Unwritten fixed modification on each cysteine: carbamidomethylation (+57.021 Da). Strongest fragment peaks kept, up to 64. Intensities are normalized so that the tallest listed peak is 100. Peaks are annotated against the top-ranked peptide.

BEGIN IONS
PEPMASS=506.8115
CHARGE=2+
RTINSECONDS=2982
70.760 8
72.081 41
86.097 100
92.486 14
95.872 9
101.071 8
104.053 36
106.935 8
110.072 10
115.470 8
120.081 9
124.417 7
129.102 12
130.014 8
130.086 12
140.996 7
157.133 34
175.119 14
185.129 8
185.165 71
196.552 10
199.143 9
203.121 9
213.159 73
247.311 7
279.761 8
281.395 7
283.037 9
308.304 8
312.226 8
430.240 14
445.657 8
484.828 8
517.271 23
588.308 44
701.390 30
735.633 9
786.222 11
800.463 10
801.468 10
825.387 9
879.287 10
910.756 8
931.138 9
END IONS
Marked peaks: 175.119 = y1, 430.240 = y4, 517.271 = y5, 588.308 = y6, 701.390 = y7, 800.463 = y8, 213.159 = b2, 312.226 = b3, 185.165 = a2, 157.133 = int(LA-CO), 185.129 = int(LA), 199.143 = int(VV), 72.081 = imm. V, 86.097 = imm. L/I, 801.468 = y8 isotope
Match: LVVLASASPR, 0.99
Mods: none
Monoisotopic mass: 1011.6077 Da
Matched intensity: 63%
Backbone bonds with an ion: 6 of 9
Source protein: Acetylserotonin O-methyltransferase-like (ASMTL, A0A671Y0B6)
Residues: 56-65
Organism: Sparus aurata
Precursor neutral mass: 1011.608 Da
Residues the ladder does not order: L1-V2, A7-P9

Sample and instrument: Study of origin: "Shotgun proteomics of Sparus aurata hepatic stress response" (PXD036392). Organism of origin: Sparus aurata. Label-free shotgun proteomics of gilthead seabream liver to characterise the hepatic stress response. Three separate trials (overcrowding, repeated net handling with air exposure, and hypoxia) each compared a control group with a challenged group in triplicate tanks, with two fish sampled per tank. Conditions of this sample: material: liver; trial: overcrowding; time: 54 days. Proteins were digested with trypsin. MS/MS acquired on Q Exactive.